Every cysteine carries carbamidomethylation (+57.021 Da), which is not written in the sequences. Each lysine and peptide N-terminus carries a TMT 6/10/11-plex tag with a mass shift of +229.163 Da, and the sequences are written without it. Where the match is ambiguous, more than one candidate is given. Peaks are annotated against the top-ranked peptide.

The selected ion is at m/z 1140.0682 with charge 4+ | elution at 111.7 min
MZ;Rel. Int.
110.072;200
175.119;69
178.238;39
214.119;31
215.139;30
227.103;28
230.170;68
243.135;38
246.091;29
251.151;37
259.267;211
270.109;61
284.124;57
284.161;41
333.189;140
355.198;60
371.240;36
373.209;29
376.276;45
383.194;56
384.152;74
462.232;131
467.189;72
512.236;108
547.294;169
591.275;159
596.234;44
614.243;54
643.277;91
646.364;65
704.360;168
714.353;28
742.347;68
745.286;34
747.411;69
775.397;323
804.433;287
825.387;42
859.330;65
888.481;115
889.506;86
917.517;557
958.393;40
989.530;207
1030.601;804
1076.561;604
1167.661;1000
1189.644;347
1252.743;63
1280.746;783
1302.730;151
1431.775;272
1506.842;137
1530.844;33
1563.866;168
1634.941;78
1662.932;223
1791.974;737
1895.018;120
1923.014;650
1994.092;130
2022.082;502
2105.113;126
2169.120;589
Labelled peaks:
175.119 y1 +R
333.189 y3 +GT
462.232 y4 +E
591.275 y5 +E
704.360 y6 +I
775.397 y7 +A
888.481 y8 +I
989.530 y9 +T
1076.561 y10 +S
1189.644 y11 +I
1302.730 y12 +L
1431.775 y13 +E
1530.844 y14 +V
547.294 b3 +TTD
646.364 b4 +V
747.411 b5 +T
804.433 b6 +G
917.517 b7 +I
1030.601 b8 +I
1167.661 b9 +H
1280.746 b10 +L
1506.842 b12 +PE
1563.866 b13 +G
1662.932 b14 +V
1791.974 b15 +E
1923.014 b16 +M
2022.082 b17 +V
2169.120 b18 +M(ox)
2105.113 b18-64
1252.743 a10
1634.941 a14
1895.018 a16
1994.092 a17
214.119 internal NV
215.139 internal TI
227.103 internal PE
243.135 internal EL
246.091 internal MN
251.151 internal IH
270.109 internal PGD
284.124 internal PEG
373.209 internal STIA
383.194 internal PEGV
384.152 internal PGDN
512.236 internal PEGVE
614.243 internal PGDNTE
643.277 internal PEGVEM
110.072 imm(H)
230.170 intact tag
Top hit: TTDVTGIIHLPEGVEMVM(ox)PGDNTEMNVELISTIAIEEGTR
Match confidence: fair, 65%
Other candidates: TTDVTGIIHLPEGVEMVMPGDNTEM(ox)NVELISTIAIEEGTR (speculative, 30%)

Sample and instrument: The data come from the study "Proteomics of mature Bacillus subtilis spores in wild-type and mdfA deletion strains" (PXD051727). The biological material was derived from Bacillus subtilis PY79. Conditions of this sample: strain: PY79; material: mature spores; extract: high pH reversed-phase peptide fraction; fraction: 3. Digestion protease: trypsin. Acquired on Orbitrap Fusion.